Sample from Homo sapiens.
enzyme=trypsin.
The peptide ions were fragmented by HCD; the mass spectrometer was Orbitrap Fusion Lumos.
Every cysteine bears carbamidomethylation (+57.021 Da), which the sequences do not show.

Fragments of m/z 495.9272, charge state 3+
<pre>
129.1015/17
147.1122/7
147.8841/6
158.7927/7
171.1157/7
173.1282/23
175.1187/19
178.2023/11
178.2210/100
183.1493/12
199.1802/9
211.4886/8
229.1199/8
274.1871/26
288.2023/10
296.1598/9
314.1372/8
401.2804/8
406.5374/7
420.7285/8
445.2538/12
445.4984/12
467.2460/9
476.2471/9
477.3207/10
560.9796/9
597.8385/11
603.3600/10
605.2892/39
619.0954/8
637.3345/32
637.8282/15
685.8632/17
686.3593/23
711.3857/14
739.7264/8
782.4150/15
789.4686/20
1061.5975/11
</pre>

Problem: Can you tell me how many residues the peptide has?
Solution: A total of 13 residues.

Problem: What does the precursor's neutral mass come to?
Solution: In daltons, 1484.760, from (m/z − 1.00728) × 3.

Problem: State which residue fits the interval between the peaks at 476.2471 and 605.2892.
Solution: The gap comes to 129.0421. The residue that fits is glutamate (E), residue mass 129.0426.

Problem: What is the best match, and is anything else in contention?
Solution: K(+114.04)NLSPGAVESDVR
Estimated probability: 0.99

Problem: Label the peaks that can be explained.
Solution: y(1) at 175.1187 | y(2) at 274.1871 | y(4) at 476.2471 | y(5) at 605.2892 | b(5)-NH3 at 637.3345 | b(7) at 782.4150